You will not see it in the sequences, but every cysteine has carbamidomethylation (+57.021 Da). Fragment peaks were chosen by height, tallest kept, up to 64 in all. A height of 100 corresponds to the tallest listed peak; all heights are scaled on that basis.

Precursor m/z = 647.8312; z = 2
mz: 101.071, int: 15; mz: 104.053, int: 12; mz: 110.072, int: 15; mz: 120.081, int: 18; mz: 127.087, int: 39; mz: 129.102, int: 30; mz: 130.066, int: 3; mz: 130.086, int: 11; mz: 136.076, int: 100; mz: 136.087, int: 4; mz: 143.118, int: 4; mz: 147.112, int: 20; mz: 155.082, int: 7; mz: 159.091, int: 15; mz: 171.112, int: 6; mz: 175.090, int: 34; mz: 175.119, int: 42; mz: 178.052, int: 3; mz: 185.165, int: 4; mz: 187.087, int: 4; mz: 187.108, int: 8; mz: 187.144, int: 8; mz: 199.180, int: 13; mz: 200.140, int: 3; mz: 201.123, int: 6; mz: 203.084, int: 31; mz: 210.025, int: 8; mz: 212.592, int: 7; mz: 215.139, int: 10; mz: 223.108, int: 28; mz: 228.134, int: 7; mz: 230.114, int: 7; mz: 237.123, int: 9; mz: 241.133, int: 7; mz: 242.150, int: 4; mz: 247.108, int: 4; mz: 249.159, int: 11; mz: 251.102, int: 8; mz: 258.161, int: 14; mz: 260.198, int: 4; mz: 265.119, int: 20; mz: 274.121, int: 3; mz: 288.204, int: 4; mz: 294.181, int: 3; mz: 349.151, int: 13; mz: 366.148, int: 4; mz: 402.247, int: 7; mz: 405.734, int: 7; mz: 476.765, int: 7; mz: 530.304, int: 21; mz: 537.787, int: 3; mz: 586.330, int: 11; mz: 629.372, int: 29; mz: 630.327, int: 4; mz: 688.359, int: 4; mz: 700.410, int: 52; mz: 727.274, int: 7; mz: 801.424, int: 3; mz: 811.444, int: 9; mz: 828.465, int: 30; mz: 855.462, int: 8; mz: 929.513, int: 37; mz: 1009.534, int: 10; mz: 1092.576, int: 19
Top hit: AMYTQAVQNIR
Match probability: 99%
Other possibilities: none
Formula: C55H91N17O17S
Calculated monoisotopic mass: 1293.6500 Da
Bond coverage: 9 of 10
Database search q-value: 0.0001
Precursor neutral mass: 1293.648 Da
Order not shown by the fragments: A1-M2
Annotated peaks: 175.119 y1, 288.204 y2, 402.247 y3, 530.304 y4, 629.372 y5, 700.410 y6, 828.465 y7, 929.513 y8, 1092.576 y9, 203.084 b2, 366.148 b3, 811.444 y7-NH3, 537.787 y9-H2O²⁺, 175.090 a2, 143.118 int(AV-CO), 171.112 int(AV), 200.140 int(VQ-CO), 228.134 int(VQ), 230.114 int(TQ), 237.123 int(YT-CO), 247.108 int(YT-H2O), 265.119 int(YT), 101.071 imm Q, 104.053 imm M, 136.076 imm Y

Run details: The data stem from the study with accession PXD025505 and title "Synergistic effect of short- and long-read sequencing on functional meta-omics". The proteins had been digested by trypsin. Measurements were performed with Q Exactive HF as the instrument.